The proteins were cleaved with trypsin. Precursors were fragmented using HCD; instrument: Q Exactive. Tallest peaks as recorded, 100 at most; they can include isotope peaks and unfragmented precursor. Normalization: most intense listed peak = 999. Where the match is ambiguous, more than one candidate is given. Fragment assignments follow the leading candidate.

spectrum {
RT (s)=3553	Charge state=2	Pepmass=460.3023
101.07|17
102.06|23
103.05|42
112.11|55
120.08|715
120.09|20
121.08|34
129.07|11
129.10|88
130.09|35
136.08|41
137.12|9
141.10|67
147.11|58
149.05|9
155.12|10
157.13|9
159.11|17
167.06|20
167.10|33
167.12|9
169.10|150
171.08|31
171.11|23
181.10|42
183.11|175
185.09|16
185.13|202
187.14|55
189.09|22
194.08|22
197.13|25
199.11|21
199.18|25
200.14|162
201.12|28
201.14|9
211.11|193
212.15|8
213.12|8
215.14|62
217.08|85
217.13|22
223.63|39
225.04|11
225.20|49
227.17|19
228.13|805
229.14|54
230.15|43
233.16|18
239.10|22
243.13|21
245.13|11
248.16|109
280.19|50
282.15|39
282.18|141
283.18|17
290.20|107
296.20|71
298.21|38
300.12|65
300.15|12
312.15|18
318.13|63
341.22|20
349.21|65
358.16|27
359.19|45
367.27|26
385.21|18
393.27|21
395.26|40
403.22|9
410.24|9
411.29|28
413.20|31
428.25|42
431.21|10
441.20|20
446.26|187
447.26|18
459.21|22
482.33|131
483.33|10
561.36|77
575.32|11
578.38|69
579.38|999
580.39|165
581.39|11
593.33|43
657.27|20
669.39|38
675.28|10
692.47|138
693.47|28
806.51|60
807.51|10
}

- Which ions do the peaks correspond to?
  185.13: y1 +R(+10)
298.21: y2 +L
411.29: y3 +I
482.33: y4 +A
579.38: y5 +P
290.20: y5 2+
692.47: y6 +I
806.51: y7 +N
228.13: b2 +LN
341.22: b3 +I
167.12: y1-H2O
211.11: b2-NH3
200.14: a2
141.10: PA-CO internal
169.10: PA internal
199.18: IL-CO internal
227.17: IL internal
282.18: IPA internal
395.26: IPAI internal
201.14: a2 M+1
229.14: b2 M+1
283.18: IPA internal M+1
483.33: y4 M+1
580.39: y5 M+1
581.39: y5 M+2
693.47: y6 M+1
807.51: y7 M+1

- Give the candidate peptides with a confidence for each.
  LNIPAILR(+10)
Assignment confidence: almost certain

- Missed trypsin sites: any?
  There are none.